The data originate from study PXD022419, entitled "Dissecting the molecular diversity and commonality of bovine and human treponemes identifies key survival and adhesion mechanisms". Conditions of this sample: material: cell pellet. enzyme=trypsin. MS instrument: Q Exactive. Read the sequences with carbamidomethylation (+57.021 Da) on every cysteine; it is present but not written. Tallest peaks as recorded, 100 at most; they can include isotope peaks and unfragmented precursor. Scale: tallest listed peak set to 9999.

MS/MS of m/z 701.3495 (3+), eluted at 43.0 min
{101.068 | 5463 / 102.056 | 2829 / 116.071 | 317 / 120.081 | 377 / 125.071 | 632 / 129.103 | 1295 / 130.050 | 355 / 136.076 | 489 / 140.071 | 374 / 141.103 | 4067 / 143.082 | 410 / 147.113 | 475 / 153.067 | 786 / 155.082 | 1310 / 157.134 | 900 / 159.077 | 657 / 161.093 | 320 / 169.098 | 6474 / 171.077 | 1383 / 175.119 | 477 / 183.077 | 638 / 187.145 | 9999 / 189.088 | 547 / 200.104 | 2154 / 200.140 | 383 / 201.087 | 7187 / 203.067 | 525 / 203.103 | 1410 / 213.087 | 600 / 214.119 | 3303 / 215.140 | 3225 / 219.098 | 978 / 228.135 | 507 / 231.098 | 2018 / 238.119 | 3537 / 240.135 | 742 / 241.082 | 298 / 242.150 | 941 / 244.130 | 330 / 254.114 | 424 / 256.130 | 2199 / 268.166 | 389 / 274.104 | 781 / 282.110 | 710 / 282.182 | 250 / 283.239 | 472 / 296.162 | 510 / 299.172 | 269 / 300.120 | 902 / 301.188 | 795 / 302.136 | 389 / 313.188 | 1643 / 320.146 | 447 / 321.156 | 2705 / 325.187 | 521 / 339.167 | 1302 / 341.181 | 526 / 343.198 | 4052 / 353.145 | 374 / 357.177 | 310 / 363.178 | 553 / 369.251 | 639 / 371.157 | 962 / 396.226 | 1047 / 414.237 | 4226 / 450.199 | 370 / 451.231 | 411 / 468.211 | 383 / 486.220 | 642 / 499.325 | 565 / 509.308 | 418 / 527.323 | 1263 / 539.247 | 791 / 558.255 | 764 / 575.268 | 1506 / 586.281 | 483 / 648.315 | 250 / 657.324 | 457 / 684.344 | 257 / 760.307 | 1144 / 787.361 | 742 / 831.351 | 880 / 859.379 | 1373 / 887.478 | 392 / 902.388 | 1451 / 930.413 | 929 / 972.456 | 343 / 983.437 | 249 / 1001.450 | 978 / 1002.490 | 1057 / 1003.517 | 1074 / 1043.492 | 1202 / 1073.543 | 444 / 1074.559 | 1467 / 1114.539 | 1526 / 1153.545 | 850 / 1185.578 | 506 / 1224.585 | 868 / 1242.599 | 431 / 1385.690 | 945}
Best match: TLQAIVDKEGGASDAAPASTEA (probable)
Intensity explained: 40%
Bond coverage: 8 of 21
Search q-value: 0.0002
Source protein: Large ribosomal subunit protein uL10 (rplJ, A0AA87NLT9)
Residues: 156-177
Residues whose order the peaks leave open: T1-L2, V6-D14, P17-S19, E21-A22
Peak assignments: 187.15 [a_2], 201.09 [y_2-18], 414.24 [b_4], 343.20 [b_3], 238.12 [int PAS-18], 215.14 [b_2], 102.06 [imm. E], 256.13 [int PAS], 313.19 [int LQA], 575.27 [y_6], 527.32 [b_5], 396.23 [b_4-18], 219.10 [y_2], 1385.69 [b_14], 274.10 [int ASD], 240.14 [int AAP], 486.22 [int PASTE], 499.33 [a_5], 325.19 [b_3-18], 320.15 [y_3], 509.31 [b_5-18], 302.14 [y_3-18], 357.18 [int PAST], 684.34 [b_14-18^2+]